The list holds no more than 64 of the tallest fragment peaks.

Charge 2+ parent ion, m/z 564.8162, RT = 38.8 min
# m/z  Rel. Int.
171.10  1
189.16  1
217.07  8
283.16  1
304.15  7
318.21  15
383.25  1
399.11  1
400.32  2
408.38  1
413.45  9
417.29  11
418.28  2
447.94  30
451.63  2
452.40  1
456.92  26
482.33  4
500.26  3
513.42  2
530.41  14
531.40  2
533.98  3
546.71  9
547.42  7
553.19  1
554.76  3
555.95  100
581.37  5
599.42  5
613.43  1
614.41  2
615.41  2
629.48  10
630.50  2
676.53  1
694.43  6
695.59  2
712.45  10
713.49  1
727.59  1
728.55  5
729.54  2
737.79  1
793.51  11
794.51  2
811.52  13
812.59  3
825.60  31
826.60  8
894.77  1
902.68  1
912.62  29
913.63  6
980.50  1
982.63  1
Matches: {"TDSPVVLVGNK": 0.50, "TDSPVVIVGNK": 0.50}
Annotation (top candidate): 217.07 b2, 304.15 b3, 318.21 y3, 413.45 y8²⁺, 417.29 y4, 418.28 y4 iso1, 447.94 y9-H2O²⁺, 456.92 y9²⁺, 482.33 b5-H2O, 500.26 b5, 530.41 y5, 531.40 y5 iso1, 555.95 parent-H2O²⁺, 581.37 b6-H2O, 599.42 b6, 629.48 y6, 630.50 y6 iso1, 694.43 b7-H2O, 695.59 b7-H2O iso1, 712.45 b7, 713.49 b7 iso1, 728.55 y7, 729.54 y7 iso1, 793.51 b8-H2O, 811.52 b8, 812.59 b8 iso1, 825.60 y8, 826.60 y8 iso1, 912.62 y9, 913.63 y9 iso1, 982.63 b10

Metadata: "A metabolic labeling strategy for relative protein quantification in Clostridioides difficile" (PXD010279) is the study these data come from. The sample derives from Clostridioides difficile 630. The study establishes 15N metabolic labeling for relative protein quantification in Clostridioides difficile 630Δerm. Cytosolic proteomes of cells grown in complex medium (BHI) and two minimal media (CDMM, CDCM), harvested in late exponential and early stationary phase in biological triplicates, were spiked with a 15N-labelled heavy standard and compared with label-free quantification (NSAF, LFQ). Sample details: strain: 630Δerm; material: cells; extract: cytosolic protein fraction; medium: brain heart infusion (BHI) complex medium; time: late exponential phase; internal standard: 15N-labelled cells grown on 15N-CDCM. Protease: trypsin. MS/MS on LTQ Orbitrap Velos, fragmentation by CID. Expect fragment mass errors of up to 0.5 m/z.